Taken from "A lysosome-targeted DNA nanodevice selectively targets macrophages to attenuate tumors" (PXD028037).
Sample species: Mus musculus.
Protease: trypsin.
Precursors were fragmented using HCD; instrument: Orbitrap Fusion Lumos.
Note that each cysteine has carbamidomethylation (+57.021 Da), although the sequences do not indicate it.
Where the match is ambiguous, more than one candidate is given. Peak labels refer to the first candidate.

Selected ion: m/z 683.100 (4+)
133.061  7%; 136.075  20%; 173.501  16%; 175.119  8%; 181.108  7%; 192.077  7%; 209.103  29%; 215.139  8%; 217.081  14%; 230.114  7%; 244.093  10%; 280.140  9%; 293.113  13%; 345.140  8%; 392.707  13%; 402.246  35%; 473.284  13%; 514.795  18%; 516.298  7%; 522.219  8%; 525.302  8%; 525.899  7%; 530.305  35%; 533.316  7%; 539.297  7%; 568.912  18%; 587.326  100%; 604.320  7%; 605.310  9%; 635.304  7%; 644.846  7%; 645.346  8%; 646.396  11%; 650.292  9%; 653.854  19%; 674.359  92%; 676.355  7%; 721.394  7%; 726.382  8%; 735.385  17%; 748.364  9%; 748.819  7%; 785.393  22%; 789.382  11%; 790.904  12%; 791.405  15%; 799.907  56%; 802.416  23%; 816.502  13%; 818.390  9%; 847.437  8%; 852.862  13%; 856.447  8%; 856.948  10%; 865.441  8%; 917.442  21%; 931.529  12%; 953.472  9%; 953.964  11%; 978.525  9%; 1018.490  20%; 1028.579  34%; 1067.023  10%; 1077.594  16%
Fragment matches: 175.12 y_1, 402.25 y_4, 473.28 y_5, 530.31 y_6, 587.33 y_7, 674.36 y_8, 802.42 y_9, 917.44 y_10, 1018.49 y_11, 865.44 b_7, 978.53 b_8, 1077.59 b_9, 539.30 b_9^2, 653.85 b_12^2, 735.39 b_13^2, 799.91 b_14^2, 856.45 b_15^2, 785.39 y_9-NH3, 392.71 y_9-H2O^2, 818.39 y_17-NH3^2, 847.44 b_7-H2O, 644.85 b_12-H2O^2, 645.35 b_12-NH3^2, 726.38 b_13-H2O^2, 790.90 b_14-H2O^2, 215.14 int(IT), 217.08 int(TD), 230.11 int(TGA), 244.09 int(DQ), 293.11 int(YE), 345.14 int(TDQ), 136.08 immonium Y, 791.41 b_14-H2O^2 M+1, 856.95 b_15^2 M+1
Interpretation: EEIHKDLLVTGAYEITDQSGGAGGLR (almost certain)
Molecular formula: C117H189N33O42 | Monoisotopic mass: 2728.3668 Da | Matched intensity: 67% | Observed mass: 2728.371 Da | Order not fixed by the main ion series: E1-L7, T10-A12, G23-L25
Looks chimeric with: AHASPADLCHYHSQEPDGLICLLK (4+, m/z 683.83): 209.10 b_2, 280.14 b_3, 646.40 y_5, 650.29 b_7, 816.50 y_7, 931.53 y_8, 1028.58 y_9